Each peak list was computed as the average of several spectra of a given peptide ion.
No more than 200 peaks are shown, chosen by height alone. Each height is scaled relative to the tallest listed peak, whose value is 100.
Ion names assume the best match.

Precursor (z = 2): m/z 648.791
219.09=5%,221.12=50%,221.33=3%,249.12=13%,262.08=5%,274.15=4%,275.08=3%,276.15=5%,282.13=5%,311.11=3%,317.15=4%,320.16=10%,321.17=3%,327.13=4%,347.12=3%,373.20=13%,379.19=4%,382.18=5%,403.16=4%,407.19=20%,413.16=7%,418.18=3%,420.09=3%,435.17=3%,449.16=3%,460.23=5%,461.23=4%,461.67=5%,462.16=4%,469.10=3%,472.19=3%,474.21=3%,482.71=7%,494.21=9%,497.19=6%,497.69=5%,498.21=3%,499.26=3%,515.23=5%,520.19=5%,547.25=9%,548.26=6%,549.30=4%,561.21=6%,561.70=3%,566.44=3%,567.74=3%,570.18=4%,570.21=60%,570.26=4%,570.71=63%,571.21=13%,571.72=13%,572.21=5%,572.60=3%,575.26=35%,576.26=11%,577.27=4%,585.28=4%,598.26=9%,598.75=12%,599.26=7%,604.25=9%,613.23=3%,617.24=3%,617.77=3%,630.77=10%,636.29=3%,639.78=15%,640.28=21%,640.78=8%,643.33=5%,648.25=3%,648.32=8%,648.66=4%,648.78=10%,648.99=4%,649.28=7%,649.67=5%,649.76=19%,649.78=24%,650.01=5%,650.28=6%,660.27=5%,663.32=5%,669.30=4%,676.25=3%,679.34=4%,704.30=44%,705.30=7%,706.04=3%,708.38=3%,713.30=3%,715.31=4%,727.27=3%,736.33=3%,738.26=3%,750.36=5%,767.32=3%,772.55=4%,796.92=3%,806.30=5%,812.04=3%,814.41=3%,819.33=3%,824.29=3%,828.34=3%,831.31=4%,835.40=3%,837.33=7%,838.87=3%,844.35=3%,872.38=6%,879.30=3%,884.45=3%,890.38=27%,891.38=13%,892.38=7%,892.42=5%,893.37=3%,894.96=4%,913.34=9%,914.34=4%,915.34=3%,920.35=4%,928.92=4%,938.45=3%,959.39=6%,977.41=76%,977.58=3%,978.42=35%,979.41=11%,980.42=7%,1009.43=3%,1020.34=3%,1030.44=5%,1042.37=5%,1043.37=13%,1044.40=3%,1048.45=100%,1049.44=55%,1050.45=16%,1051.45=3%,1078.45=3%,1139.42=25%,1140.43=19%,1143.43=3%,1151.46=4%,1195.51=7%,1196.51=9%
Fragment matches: y2+ (276.15); y3+ (373.20); y4+ (460.23); y5+ (575.26); y6+ (704.30); y7+ (890.38); y8+ (977.41); y9+ (1048.45); y10+ (1195.51); y10++ (598.26); b2+ (249.12); b3+ (320.16); b4+ (407.19); b7+ (837.33); y7-H2O+ (872.38); y8-H2O+ (959.39); y9-H2O+ (1030.44); b7-H2O+ (819.33); a2+ (221.12); a4+ (379.19); prec-H2O++ (639.78); prec-NH3++ (640.28); prec++ (648.78); internal-SWE (403.16); y5+ M+1 (576.26); y5+ M+2 (577.27); y10++ M+1 (598.75); y10++ M+2 (599.26); prec-NH3++ M+1 (640.78); prec++ M+1 (649.28); y6+ M+1 (705.30); y7+ M+1 (891.38); y7+ M+2 (892.38); y7+ M+3 (893.37); y8+ M+1 (978.42); y8+ M+2 (979.41); y8+ M+3 (980.42); y9+ M+1 (1049.44); y9+ M+2 (1050.45); y9+ M+3 (1051.45); y10+ M+1 (1196.51)
Likeliest peptide: TFASWEDSPEK
Chance of being right: 0.99
Modified residues: none
Molecular formula: C58H81N13O21
Intensity explained: 52%
Cleavages seen: 9 of 10
Stretches of unproven order: E10-K11

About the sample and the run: The sample was sourced from Zea mays. These are CID spectra.